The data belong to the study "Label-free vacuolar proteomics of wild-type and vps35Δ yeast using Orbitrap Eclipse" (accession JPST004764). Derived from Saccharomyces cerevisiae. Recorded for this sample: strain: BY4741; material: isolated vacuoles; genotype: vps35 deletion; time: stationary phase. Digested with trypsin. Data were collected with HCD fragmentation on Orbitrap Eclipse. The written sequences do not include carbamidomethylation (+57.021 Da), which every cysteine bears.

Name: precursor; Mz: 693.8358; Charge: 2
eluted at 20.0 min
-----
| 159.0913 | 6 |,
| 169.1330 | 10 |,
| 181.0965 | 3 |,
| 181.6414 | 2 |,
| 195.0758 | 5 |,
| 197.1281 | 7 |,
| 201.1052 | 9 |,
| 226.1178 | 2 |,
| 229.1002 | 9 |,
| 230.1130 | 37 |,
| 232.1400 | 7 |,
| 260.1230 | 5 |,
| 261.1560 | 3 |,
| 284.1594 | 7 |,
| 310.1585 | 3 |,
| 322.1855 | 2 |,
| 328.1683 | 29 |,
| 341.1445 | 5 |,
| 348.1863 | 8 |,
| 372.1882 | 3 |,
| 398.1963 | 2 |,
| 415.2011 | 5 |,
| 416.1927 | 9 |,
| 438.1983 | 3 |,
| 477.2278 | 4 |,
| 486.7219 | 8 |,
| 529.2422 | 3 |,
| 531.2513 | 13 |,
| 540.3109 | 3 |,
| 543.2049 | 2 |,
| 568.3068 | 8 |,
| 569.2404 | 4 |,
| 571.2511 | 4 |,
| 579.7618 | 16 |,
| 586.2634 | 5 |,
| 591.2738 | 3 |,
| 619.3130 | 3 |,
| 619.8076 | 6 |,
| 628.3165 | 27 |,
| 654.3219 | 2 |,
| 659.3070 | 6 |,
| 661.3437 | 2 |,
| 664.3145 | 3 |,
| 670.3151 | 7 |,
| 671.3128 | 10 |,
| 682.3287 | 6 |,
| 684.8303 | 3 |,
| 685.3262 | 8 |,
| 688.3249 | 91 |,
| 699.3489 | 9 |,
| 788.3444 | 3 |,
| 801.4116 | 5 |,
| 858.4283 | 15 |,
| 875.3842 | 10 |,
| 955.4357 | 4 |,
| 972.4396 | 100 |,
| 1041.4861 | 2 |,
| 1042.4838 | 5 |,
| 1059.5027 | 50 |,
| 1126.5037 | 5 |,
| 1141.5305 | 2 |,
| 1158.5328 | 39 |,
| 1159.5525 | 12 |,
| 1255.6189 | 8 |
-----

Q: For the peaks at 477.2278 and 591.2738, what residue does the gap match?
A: The distance between the peaks is 114.0460, which fits the residue mass of asparagine (N), 114.0429.

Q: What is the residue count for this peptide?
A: Its length is 13 residues.

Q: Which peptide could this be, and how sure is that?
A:
  MPVSNGIPNESNK (prob. 99%)

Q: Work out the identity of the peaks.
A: 261.16 y2+, 348.19 y3+, 477.23 y4+, 591.27 y5+, 688.32 y6+, 801.41 y7+, 858.43 y8+, 1059.50 y10+, 1255.62 y12+, 628.32 y12++, 229.10 b2+, 328.17 b3+, 415.20 b4+, 529.24 b5+, 586.26 b6+, 699.35 b7+, 1126.50 b11+, 670.32 y6-H2O+, 955.44 y9-NH3+, 1041.49 y10-H2O+, 1042.48 y10-NH3+, 619.31 y12-H2O++, 619.81 y12-NH3++, 310.16 b3-H2O+, 569.24 b6-NH3+, 682.33 b7-NH3+, 201.11 a2+, 684.83 precursor-H2O++, 685.33 precursor-NH3++, 169.13 int PV-CO, 197.13 int PV, 284.16 int PVS, 341.14 int PNE, 372.19 int SNGI, 568.31 int PVSNGI

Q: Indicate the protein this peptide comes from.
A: Regulator of V-ATPase in vacuolar membrane protein 2 (RAV2, Q03956), residues 61 to 73.